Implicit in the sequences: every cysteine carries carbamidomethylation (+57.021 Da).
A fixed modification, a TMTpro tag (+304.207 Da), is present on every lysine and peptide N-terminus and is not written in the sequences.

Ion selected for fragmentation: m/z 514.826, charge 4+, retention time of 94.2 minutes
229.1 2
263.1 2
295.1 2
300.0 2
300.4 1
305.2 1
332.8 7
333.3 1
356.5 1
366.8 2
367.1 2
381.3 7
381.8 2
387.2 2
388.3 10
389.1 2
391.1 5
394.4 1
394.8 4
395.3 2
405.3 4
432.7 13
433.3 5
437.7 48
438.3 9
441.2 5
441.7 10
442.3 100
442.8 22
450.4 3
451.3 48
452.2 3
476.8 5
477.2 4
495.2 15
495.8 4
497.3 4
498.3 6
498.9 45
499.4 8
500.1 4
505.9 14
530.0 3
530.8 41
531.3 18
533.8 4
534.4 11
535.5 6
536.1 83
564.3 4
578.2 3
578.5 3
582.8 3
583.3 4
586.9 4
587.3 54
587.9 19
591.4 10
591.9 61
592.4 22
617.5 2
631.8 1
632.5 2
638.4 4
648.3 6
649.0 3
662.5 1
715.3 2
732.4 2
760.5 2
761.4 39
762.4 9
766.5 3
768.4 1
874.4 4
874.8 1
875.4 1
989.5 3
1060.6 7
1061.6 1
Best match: LDDLIDAIKK
Confidence: high, 99%
Mods: only the fixed ones
Elemental formula: C75[13C]21H165N15[15N]6O26
Monoisotopic mass: 2055.2761 Da
Explained intensity: 56%
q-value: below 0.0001
Peaks accounted for:
y6+++ 432.7
b5++ 437.7
y2++ 442.3
y1 451.3
y1 13C 452.2
b6++ 495.2
y3++ 498.9
b7++ 530.8
y4++ 534.4
b8++ 587.3
y5++ 591.9
b3 648.3
b4 761.4
b5 874.4
b6 989.5
b7 1060.6
b7 13C 1061.6

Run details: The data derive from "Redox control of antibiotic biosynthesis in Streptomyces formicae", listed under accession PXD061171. The analysed material came from Streptomyces formicae. Protein cleavage by trypsin. MS2 spectra: CID, acquired on Orbitrap Eclipse. Fragment tolerance: 0.5 m/z.